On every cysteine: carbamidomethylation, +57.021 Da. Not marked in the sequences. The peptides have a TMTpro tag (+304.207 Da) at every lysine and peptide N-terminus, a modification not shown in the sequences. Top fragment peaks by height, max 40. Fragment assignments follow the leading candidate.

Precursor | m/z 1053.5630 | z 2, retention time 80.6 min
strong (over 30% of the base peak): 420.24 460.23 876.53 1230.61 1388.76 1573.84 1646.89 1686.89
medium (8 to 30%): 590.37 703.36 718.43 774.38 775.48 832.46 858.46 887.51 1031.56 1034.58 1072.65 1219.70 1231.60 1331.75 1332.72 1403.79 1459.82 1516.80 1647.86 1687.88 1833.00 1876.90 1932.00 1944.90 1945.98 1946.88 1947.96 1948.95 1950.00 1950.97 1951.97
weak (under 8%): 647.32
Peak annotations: 460.23 is y4, 703.36 is y7 +GAD, 774.38 is y8 +A, 887.51 is y9 +L, 1034.58 is y10 +F, 1230.61 is y12 +PV, 1331.75 is y13 +T, 1388.76 is y14 +G, 1459.82 is y15 +A, 1516.80 is y16 +G, 1573.84 is y17 +G, 1686.89 is y18 +L, 420.24 is b1 +D, 590.37 is b3 +LG, 647.32 is b4 +G, 718.43 is b5 +A, 775.48 is b6 +G, 876.53 is b7 +T, 1072.65 is b9 +PV, 1219.70 is b10 +F, 1332.72 is b11 +L, 1403.79 is b12 +A, 1646.89 is b15 +GAD, 1833.00 is b17 +GE, 1932.00 is b18 +V, 858.46 is b7-H2O, 1231.60 is y12 isotope, 1647.86 is b15 isotope, 1687.88 is y18 isotope
Peptide matches: {"DLGGAGTPVFLAGADGEVR": "99%"}
Chemical formula: C86[13C]7H149N23[15N]2O30
Theoretical neutral mass: 2105.1078 Da
Precursor mass error: +1.7 ppm
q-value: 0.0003
Protein match: Cytidine deaminase (KY5_2649c, A0A291Q856)
Organism: Streptomyces formicae

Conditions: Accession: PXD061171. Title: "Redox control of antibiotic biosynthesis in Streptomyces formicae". Source species: Streptomyces formicae. Proteins were digested with trypsin. How were the spectra acquired? On Orbitrap Eclipse, using CID. MS2 resolution: low (0.5 m/z tolerance).